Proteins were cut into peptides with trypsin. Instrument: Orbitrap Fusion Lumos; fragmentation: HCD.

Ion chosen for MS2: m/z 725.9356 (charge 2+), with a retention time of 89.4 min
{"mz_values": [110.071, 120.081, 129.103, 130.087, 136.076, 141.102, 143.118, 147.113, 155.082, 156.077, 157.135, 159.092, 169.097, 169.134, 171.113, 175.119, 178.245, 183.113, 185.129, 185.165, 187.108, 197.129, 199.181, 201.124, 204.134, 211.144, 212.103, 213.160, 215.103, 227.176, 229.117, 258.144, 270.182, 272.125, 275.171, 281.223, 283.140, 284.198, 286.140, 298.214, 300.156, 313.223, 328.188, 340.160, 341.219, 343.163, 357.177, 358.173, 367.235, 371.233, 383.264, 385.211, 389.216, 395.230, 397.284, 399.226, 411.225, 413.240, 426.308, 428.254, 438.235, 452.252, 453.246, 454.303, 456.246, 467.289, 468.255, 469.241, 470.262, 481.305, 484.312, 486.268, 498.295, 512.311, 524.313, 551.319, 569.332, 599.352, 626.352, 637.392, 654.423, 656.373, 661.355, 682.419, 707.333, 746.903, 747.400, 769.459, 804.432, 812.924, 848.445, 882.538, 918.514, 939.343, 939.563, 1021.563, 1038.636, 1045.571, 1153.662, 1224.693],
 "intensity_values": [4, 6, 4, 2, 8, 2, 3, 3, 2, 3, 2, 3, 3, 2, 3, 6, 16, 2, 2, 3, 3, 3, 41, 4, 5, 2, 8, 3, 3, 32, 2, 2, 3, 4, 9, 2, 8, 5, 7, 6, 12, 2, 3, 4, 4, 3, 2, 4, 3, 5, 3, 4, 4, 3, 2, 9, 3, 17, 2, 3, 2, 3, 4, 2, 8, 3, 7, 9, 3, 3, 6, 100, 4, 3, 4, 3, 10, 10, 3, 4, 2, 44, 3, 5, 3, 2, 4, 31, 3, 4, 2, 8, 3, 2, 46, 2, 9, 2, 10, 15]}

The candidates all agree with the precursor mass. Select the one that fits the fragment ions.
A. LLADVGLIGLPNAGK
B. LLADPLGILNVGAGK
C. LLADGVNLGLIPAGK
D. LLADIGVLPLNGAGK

Answer: A (LLADVGLIGLPNAGK). Ion matches (b and y): 19 for A, 9 for B, 12 for C and 12 for D.

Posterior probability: 99%
Interpreted peaks: {"y1": 147.113, "y2": 204.134, "y3": 275.171, "y4": 389.216, "y5": 486.268, "y6": 599.352, "y7": 656.373, "y8": 769.459, "y9": 882.538, "y10": 939.563, "y11": 1038.636, "y12": 1153.662, "y13": 1224.693, "b2": 227.176, "b3": 298.214, "b4": 413.240, "b5": 512.311, "b6": 569.332, "b7": 682.419, "y1-H2O": 129.103, "y1-NH3": 130.087, "y2-NH3": 187.108, "y3-NH3": 258.144, "y5-NH3": 469.241, "b4-H2O": 395.230, "b6-H2O": 551.319, "a2": 199.181, "a5": 484.312, "a7": 654.423, "internal GL-CO": 143.118, "internal LA-CO": 157.135, "internal GL": 171.113, "internal LA": 185.129, "internal LP": 211.144, "internal PN": 212.103, "internal DV": 215.103, "internal VGL": 270.182, "internal DVG": 272.125, "internal PNA": 283.140, "internal GLI": 284.198, "internal ADV": 286.140, "internal LAD": 300.156, "internal PNAG": 340.160, "internal GLIG": 341.219, "internal ADVG": 343.163, "internal VGLI": 383.264, "internal DVGL": 385.211, "internal LIGL": 397.284, "internal LADV": 399.226}